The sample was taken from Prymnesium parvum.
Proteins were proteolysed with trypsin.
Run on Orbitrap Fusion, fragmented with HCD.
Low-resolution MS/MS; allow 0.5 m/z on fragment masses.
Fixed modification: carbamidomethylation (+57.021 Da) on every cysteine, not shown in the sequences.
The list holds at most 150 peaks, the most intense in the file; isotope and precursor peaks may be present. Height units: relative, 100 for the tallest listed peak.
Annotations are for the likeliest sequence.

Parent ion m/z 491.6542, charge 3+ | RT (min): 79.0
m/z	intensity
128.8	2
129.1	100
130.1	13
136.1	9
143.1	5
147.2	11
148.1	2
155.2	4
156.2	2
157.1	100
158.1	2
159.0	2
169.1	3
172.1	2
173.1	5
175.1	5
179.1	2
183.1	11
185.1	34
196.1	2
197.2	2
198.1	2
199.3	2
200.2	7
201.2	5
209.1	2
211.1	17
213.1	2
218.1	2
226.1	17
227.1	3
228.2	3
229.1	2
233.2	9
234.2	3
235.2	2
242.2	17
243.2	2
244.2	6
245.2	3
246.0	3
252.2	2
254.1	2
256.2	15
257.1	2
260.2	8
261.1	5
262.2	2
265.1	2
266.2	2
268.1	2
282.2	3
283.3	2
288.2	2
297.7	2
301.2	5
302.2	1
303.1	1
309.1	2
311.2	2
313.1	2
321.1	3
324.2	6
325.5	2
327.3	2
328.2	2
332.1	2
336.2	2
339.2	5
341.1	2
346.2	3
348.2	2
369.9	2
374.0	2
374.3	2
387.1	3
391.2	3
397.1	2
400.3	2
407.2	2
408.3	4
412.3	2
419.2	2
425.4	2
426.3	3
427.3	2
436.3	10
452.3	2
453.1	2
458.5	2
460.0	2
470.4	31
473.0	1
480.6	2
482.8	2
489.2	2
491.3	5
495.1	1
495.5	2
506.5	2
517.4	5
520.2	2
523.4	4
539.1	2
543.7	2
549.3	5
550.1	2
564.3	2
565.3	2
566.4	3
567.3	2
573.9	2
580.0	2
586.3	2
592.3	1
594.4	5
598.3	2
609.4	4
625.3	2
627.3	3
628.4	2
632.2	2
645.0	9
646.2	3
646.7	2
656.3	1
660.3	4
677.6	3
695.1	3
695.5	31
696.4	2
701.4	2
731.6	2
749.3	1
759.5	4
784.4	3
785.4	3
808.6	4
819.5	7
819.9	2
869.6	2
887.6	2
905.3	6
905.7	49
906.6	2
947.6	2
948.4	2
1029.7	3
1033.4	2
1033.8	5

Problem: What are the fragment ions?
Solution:
y1 +K	147.2
y2 +L	260.2
y4 +PL	470.4
y6 +PQ	695.5
y7 +L	808.6
y8 +P	905.7
y9 +K	1033.8
y9^2	517.4
y12^2 +AAI	645.0
b2 +AL	185.1
b3 +A	256.2
b4 +A	327.3
y1-H2O	129.1
y2-H2O	242.2
y4-H2O	452.3
a2	157.1
a3	228.2
y6 13C	696.4
y8 13C	906.6

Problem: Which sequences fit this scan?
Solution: ALAAIKPLPQPLLK - confident

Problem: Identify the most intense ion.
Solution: The signal at m/z 157.1 corresponds to a2, namely the first 2 residues (AL), charge 1+, minus CO.